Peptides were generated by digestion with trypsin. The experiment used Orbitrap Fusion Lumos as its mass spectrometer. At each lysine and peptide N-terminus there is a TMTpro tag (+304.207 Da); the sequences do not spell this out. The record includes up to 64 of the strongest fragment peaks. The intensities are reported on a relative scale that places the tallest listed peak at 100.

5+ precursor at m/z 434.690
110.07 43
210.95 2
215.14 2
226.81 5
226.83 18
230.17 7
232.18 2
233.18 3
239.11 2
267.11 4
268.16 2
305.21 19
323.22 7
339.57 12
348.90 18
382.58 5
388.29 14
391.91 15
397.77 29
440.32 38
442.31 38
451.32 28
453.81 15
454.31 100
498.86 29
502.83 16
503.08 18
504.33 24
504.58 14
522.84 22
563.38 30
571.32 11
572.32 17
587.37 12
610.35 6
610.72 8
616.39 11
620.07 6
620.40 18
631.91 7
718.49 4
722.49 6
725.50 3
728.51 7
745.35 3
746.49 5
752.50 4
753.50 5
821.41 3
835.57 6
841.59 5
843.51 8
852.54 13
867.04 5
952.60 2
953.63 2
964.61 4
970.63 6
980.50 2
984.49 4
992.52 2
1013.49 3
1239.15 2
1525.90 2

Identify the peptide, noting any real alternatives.
KGLHEIKK
P(correct): 0.99

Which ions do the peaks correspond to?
[(110.07, "immonium H"), (239.11, "internal HE-28"), (267.11, "internal HE"), (305.21, "intact tag"), (348.90, "b4^3+"), (391.91, "b5^3+"), (397.77, "b2^2+"), (442.31, "y2^2+"), (451.32, "y1"), (454.31, "b3^2+"), (498.86, "y3^2+"), (522.84, "b4^2+"), (563.38, "y4^2+"), (587.37, "b5^2+"), (631.91, "y5^2+")]

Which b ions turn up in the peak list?
b2, b3, b4 and b5.